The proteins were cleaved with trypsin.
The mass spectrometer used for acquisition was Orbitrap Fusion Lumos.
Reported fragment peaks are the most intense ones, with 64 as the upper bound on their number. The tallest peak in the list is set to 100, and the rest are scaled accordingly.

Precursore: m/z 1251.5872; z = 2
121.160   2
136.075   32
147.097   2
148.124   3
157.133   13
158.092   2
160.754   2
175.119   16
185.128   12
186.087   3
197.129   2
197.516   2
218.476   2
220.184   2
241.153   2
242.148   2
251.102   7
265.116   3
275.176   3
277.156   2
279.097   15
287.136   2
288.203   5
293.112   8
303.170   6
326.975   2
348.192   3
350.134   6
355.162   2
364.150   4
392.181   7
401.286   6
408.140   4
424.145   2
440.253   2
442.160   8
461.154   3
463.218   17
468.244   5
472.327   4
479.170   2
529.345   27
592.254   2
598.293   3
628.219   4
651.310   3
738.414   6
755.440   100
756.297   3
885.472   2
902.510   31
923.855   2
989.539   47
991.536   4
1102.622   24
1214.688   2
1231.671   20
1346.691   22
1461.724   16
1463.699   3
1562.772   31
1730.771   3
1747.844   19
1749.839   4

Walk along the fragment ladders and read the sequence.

Precursor (2+) at m/z 1251.5872: neutral mass 2501.160 Da.

The y series is read from the C-terminus and starts from water plus a proton (19.018):
y1 175.119: +156.101 = R
y2 288.203: +113.084 = L/I
y3 401.286: +113.083 = L/I
y4 472.327: +71.041 = A
y5 529.345: +57.018 = G
y7 755.440: +226.095 = a gap (could be E + P, in either order)
y8 902.510: +147.070 = F
y9 989.539: +87.029 = S
y10 1102.622: +113.083 = L/I
y11 1231.671: +129.049 = E
y12 1346.691: +115.020 = D
y13 1461.724: +115.033 = D
y14 1562.772: +101.048 = T
y16 1747.844: +185.072 = a gap (could be A + N, or G + Q, in either order)
Gap from the last y ion to MH+: 754.32 = an unread stretch

b ions in order from the N-terminus, measured from a proton (1.007):
b2 185.128: +184.121 = a gap (could be A + L/I, in either order)
b3 348.192: +163.064 = Y
b4 463.218: +115.026 = D

b 463.218 plus y 1747.844 differs from the neutral mass plus two protons by 292.11 = a gap (could be E + Y, in either order)

Combined: {184.121}YD{292.11}{185.072}TDDELSF{226.095}GALLR. These steps give only the mass of each gap. L = Leu or Ile.

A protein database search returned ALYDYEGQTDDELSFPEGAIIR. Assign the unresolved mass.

184.121 Da is AL, whose residues add up to 184.121.
292.11 Da is YE, whose residues add up to 292.106.
185.072 Da is GQ, whose residues add up to 185.080.
226.095 Da is PE, whose residues add up to 226.095.
Peptide mass: 2501.160 Da (calculated).

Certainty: almost certain
What each peak is:
y1 +R: 175.119
y2 +I: 288.203
y3 +I: 401.286
y4 +A: 472.327
y5 +G: 529.345
y7 +PE: 755.440
y8 +F: 902.510
y9 +S: 989.539
y10 +L: 1102.622
y11 +E: 1231.671
y12 +D: 1346.691
y13 +D: 1461.724
y14 +T: 1562.772
y16 +GQ: 1747.844
b2 +AL: 185.128
b3 +Y: 348.192
b4 +D: 463.218
y1-NH3: 158.092
y7-NH3: 738.414
a2: 157.133
internal-GQ: 186.087
internal-GAI: 242.148
internal-YD-CO: 251.102
internal-YE-CO: 265.116
internal-LY: 277.156
internal-YD: 279.097
internal-GQT: 287.136
internal-YE: 293.112
internal-YEG: 350.134
internal-PEGA: 355.162
internal-LYD: 392.181
internal-DYE: 408.140
internal-YDY: 442.160
internal-TDDE: 461.154
internal-PEGAI: 468.244
imm(Y): 136.075